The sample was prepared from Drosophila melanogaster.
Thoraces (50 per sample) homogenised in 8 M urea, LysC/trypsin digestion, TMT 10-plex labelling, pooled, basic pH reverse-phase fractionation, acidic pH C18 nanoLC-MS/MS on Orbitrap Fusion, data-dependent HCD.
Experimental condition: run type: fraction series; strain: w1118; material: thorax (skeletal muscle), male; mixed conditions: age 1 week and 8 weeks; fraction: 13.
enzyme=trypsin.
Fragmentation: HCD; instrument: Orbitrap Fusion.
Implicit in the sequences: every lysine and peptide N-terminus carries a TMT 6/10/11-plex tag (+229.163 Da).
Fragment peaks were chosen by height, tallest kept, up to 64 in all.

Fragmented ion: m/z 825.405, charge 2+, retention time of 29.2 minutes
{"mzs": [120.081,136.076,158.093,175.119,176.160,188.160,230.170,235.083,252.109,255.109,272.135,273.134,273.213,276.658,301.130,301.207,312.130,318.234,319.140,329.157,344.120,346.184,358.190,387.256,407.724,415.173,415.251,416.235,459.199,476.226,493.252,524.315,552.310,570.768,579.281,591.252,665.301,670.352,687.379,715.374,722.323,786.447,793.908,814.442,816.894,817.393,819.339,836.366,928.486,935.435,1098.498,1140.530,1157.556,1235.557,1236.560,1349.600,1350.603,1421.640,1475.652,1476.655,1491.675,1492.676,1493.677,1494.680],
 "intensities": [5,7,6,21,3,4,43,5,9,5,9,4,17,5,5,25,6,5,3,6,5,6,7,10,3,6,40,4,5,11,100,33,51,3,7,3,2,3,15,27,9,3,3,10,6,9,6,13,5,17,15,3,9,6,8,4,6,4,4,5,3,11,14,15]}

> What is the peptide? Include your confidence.
  ANHYVNGGDFGNR - 99%

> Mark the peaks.
175.119 = y1, 346.184 = y3, 493.252 = y4, 665.301 = y6, 722.323 = y7, 836.366 = y8, 935.435 = y9, 1098.498 = y10, 1235.557 = y11, 1349.600 = y12, 301.207 = b1, 415.251 = b2, 552.310 = b3, 715.374 = b4, 814.442 = b5, 928.486 = b6, 1157.556 = b9, 579.281 = b9 2+, 158.093 = y1-NH3, 272.135 = y2-NH3, 329.157 = y3-NH3, 476.226 = y4-NH3, 591.252 = y5-NH3, 819.339 = y8-NH3, 1140.530 = b9-NH3, 570.768 = b9-NH3 2+, 273.213 = a1, 387.256 = a2, 524.315 = a3, 687.379 = a4, 786.447 = a5, 816.894 = precursor-NH3 2+, 252.109 = internal NH, 273.134 = internal HY-CO, 301.130 = internal HY, 319.140 = internal FGN, 344.120 = internal NGGD, 415.173 = internal NHY, 120.081 = imm F, 136.076 = imm Y, 230.170 = tag ion, 817.393 = precursor-NH3 2+ 13C, 1236.560 = y11 13C, 1350.603 = y12 13C

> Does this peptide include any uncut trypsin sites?
No missed sites.

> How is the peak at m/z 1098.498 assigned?
The peak at m/z 1098.498 comes from y10, that is, the last 10 residues (YVNGGDFGNR), charge 1+.